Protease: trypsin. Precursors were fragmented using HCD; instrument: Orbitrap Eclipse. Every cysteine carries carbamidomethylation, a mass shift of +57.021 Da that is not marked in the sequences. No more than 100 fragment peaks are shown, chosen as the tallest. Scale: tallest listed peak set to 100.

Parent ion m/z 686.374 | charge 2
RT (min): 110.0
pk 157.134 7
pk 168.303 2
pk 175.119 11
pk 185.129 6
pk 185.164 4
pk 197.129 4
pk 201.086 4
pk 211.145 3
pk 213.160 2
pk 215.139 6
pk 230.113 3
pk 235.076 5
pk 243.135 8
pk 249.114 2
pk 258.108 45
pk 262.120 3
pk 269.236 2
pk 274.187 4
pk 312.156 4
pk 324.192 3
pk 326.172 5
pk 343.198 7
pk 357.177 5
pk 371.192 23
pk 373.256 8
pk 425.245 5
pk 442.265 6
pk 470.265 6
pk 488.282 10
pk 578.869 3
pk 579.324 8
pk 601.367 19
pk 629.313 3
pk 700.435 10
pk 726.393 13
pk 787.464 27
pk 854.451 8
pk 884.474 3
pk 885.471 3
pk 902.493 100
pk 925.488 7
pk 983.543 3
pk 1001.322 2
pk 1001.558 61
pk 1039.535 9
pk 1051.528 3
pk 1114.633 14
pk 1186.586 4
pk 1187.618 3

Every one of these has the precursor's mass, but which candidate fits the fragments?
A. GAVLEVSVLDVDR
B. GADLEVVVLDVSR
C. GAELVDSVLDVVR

Which one? C, GAELVDSVLDVVR. How many b and y ions does each candidate match? 4 for A, 3 for B and 13 for C.

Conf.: 99%
Interpreted peaks:
175.119,y1
274.187,y2
373.256,y3
488.282,y4
601.367,y5
700.435,y6
787.464,y7
902.493,y8
1001.558,y9
258.108,b3
371.192,b4
470.265,b5
884.474,b9
885.471,y8-NH3
983.543,y9-H2O
230.113,a3
343.198,a4
442.265,a5
185.164,int(LV-CO)
201.086,int(AE)
213.160,int(LV)
215.139,int(EL-CO)
243.135,int(EL)